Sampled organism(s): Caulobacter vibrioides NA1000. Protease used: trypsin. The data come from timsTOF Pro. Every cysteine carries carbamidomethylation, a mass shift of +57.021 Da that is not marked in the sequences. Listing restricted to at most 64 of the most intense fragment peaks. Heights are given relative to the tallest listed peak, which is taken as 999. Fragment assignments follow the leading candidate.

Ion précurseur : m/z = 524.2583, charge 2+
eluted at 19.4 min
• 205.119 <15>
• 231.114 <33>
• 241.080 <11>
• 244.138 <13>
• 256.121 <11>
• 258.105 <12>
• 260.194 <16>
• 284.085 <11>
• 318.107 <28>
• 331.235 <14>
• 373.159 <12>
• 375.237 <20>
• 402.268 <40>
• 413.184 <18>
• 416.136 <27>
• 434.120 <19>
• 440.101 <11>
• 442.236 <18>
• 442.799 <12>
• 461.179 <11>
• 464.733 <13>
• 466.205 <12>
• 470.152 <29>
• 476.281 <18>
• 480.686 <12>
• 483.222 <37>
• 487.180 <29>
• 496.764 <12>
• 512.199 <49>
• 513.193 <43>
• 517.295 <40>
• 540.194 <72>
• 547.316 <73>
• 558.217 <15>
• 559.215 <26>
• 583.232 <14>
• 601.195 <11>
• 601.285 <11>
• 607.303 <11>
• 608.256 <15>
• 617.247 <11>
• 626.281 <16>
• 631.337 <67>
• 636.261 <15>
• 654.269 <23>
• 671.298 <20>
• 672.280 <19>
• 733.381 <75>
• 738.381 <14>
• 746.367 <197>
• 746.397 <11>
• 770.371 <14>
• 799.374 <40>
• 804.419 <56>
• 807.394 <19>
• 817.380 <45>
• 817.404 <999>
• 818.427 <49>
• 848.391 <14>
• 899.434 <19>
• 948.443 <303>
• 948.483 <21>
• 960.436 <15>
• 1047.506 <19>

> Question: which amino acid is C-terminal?
Lysine [K].

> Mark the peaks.
817.404,y8
948.443,y9
746.367,y7
631.337,y6
402.268,y4
517.295,y5
231.114,b2
318.107,internal MAD
416.136,internal ADND
1047.506,prec
260.194,y2
331.235,y3
258.105,internal DAA
466.205,y9-NH3++

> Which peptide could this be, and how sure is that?
1. VMADNDAALK: 0.99

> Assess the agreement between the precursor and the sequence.
The computed m/z is 524.2606; the error is therefore -4.4 ppm.

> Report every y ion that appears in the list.
y2, y3, y4, y5, y6, y7, y8 and y9.

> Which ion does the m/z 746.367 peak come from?
Assignment for m/z 746.367: y7, i.e. the last 7 residues (DNDAALK), charge 1+.

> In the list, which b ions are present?
b2.